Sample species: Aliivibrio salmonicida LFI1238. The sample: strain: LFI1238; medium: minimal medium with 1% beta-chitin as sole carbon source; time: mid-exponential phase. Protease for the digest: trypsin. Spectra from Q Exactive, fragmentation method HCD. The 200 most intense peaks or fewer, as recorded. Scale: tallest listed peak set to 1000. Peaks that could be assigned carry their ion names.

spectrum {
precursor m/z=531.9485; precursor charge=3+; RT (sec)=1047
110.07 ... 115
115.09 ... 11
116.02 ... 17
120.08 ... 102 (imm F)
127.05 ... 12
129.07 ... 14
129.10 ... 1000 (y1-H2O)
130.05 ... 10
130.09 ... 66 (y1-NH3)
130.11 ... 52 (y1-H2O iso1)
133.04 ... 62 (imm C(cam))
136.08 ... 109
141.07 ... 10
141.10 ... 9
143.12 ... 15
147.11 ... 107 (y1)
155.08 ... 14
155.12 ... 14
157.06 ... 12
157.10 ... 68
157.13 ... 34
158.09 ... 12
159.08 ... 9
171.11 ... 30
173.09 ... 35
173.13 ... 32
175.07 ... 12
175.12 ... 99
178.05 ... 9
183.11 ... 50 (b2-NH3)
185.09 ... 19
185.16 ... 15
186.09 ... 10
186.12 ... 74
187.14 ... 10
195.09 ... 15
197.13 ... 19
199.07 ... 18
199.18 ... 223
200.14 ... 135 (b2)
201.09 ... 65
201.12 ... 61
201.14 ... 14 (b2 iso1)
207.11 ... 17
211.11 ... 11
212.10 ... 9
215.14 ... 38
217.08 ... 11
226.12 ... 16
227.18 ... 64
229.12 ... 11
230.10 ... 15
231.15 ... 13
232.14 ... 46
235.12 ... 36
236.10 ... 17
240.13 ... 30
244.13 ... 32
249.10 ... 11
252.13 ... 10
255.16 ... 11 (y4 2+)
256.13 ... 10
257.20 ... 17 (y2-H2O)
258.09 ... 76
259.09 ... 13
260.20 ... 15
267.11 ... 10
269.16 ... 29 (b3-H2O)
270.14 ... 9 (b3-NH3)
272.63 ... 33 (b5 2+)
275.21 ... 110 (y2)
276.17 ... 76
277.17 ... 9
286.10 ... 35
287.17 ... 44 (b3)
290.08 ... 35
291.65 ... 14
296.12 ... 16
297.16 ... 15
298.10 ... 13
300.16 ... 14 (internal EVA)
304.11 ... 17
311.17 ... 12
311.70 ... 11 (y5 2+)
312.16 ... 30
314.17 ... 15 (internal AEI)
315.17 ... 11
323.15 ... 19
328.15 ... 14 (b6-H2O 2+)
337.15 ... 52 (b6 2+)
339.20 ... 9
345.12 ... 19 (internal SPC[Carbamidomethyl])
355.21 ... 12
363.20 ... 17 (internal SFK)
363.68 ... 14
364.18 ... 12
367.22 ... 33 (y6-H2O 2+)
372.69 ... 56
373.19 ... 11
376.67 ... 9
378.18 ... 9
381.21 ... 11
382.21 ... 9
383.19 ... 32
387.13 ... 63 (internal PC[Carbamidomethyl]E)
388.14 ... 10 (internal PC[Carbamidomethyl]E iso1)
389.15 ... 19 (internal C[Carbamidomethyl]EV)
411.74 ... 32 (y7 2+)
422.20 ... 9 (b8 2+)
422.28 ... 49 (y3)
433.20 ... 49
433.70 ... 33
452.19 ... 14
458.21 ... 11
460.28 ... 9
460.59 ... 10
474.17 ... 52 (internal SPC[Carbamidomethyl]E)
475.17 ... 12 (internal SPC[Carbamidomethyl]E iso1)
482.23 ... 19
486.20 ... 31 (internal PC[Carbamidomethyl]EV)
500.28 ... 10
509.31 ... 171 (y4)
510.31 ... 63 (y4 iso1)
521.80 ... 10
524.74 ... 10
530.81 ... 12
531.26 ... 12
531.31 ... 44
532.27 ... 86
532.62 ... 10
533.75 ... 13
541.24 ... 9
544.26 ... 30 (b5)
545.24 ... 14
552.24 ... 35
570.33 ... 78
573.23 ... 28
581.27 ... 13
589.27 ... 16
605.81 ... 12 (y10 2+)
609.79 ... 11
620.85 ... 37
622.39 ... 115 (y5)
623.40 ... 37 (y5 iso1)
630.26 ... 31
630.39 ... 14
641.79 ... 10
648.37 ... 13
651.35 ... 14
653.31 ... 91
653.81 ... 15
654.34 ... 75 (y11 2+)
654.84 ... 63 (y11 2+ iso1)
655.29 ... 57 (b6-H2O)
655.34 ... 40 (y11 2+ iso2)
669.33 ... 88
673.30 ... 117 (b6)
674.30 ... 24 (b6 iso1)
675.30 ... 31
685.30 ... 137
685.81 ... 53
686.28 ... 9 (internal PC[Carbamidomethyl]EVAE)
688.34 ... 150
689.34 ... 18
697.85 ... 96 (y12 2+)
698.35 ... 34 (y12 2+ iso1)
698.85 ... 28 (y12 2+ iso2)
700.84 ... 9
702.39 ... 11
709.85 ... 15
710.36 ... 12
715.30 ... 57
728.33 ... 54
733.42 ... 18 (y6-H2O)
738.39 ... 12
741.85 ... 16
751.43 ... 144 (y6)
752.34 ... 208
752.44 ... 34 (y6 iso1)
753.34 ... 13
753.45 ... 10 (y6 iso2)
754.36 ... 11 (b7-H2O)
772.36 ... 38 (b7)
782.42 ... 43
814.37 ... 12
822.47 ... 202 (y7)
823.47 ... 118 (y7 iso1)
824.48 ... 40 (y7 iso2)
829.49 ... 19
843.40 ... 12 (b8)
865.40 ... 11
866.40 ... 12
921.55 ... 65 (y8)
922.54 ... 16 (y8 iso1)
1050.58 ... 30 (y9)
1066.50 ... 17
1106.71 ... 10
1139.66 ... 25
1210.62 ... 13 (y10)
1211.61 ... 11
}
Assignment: AKSPC[Carbamidomethyl]EVAEISFKK (prob. 0.99)
Molecular formula: C70H116N18O22S
Theoretical neutral mass: 1592.8232 Da
Bonds covered: 12 of 13
Neutral mass: 1592.824 Da
Residues the ladder does not order: A1-K2